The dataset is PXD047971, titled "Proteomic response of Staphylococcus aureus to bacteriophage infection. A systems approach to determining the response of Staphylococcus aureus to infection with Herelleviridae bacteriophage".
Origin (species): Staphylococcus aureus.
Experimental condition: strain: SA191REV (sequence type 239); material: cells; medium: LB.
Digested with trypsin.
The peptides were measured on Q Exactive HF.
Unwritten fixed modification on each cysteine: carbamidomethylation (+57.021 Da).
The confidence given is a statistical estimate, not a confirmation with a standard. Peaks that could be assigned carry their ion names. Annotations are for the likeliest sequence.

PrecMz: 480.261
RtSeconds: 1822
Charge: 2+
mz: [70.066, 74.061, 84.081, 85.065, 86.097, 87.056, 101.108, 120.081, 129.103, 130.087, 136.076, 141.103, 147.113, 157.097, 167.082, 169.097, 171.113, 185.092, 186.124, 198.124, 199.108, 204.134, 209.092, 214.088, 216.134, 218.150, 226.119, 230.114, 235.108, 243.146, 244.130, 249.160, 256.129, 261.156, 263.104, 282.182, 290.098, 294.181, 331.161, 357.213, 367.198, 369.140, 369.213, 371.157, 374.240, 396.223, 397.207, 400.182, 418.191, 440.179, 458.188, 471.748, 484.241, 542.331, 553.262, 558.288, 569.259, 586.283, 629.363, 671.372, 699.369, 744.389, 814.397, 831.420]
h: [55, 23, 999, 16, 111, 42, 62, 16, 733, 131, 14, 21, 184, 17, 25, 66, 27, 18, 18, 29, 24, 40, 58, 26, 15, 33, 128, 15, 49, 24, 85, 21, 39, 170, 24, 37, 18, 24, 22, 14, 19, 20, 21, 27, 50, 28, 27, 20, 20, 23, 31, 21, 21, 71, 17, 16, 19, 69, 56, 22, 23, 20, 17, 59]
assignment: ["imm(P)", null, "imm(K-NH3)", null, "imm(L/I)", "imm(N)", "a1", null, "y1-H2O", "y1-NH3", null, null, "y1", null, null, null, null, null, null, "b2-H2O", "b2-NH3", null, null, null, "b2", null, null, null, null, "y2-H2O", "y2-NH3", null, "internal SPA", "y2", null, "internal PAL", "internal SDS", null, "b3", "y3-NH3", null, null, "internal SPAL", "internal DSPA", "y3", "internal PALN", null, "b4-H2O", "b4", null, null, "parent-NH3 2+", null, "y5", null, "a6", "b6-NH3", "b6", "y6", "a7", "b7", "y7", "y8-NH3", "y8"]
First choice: KSDSPALNK
Confidence: 0.99
Mods: none; Backbone bonds with an ion: 7 of 8; Source protein: Small ribosomal subunit protein uS12 (rpsL, P0A0G7); Order not shown by the fragments: P5-A6